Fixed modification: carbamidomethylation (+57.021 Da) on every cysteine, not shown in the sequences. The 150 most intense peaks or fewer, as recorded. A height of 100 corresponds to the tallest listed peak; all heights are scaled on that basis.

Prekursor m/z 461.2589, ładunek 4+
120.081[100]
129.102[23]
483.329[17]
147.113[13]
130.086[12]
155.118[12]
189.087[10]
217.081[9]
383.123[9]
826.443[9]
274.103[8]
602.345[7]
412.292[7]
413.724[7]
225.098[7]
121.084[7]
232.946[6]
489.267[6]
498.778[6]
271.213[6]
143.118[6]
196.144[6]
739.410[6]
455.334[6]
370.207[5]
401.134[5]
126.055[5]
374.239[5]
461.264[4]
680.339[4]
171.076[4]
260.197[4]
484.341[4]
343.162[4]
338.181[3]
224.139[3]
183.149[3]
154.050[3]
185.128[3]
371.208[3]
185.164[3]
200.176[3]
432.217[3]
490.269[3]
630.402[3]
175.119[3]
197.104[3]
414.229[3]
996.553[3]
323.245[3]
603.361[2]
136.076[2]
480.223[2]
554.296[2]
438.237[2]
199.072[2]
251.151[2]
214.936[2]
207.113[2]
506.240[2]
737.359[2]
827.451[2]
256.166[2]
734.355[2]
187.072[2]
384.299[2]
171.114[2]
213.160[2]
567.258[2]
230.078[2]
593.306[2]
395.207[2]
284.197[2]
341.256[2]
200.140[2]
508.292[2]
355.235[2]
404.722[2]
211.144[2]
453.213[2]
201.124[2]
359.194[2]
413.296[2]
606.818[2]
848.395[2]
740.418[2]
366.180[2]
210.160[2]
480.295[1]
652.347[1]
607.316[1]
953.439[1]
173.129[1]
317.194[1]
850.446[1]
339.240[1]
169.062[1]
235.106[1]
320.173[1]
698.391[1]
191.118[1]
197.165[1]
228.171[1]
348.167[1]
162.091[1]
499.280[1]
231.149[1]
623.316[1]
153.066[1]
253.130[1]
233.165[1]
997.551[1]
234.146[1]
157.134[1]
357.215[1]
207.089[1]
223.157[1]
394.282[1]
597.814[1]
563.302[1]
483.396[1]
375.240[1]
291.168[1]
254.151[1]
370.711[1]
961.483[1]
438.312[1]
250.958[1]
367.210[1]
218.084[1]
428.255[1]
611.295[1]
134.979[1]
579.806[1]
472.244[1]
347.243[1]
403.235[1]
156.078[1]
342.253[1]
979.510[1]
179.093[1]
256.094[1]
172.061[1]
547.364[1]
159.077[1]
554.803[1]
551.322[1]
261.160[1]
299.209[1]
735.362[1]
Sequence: KVLAAFSEGLSHLDNLK (0.99)
Formula: C83H136N22O25
Precursor error: +1.0 ppm
Cleavages seen: 14 of 16
Neutral mass: 1841.006 Da
Peak labels: F immonium = 120.081, F immonium 13C = 121.084, y1-18 = 129.102, y1-17 = 130.086, internal GL-28 = 143.118, y1 = 147.113, internal LA-28 = 157.134, internal EG-28 = 159.077, internal EG-18 = 169.062, internal GL = 171.114, internal LS-28 = 173.129, internal LA = 185.128, internal VL-28 = 185.164, internal EG = 187.072, internal SE-28 = 189.087, internal SH-28 = 197.104, internal SE-18 = 199.072, a2 = 200.176, internal LS = 201.124, internal SH-18 = 207.089, internal FS-28 = 207.113, b2-18 = 210.160, b2-17 = 211.144, internal VL = 213.160, internal SE = 217.081, internal SE 13C = 218.084, internal HL-28 = 223.157, internal SH = 225.098, b2 = 228.171, internal DN = 230.078, b5-18^2 = 233.165, internal FS = 235.106, internal HL = 251.151, internal SEG-18 = 256.094, internal LAA = 256.166, y2 = 260.197, internal SEG = 274.103, internal VLA = 284.197, internal LSH-18 = 320.173, b3-18 = 323.245, internal LSH = 338.181, b3 = 341.256, internal LDN = 343.162, internal VLAA = 355.235, y3-17 = 357.215, internal HLD = 366.180, y6^2 = 370.207, y6^2 13C = 370.711, y3 = 374.239, y3 13C = 375.240, a4 = 384.299, b4-18 = 394.282, internal LAAF = 403.235, y7-18^2 = 404.722, b4 = 412.292, b4 13C = 413.296, y7^2 = 413.724, y7^2 13C = 414.229, a5 = 455.334, y4-17 = 472.244, internal HLDN = 480.223, b5 = 483.329, y4 = 489.267, y4 13C = 490.269, y9^2 = 498.778, y9^2 13C = 499.280, y10-18^2 = 554.296, y10-18^2 13C = 554.803, y10^2 = 563.302, y11-18^2 = 597.814, y5 = 602.345, y11^2 = 606.818, y11^2 13C = 607.316, b6 = 630.402, y6 = 739.410, y6 13C = 740.418, y7 = 826.443, y7 13C = 827.451, y9 = 996.553, y9 13C = 997.551

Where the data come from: Digestion of the proteins employed trypsin. Instrument used: Q Exactive.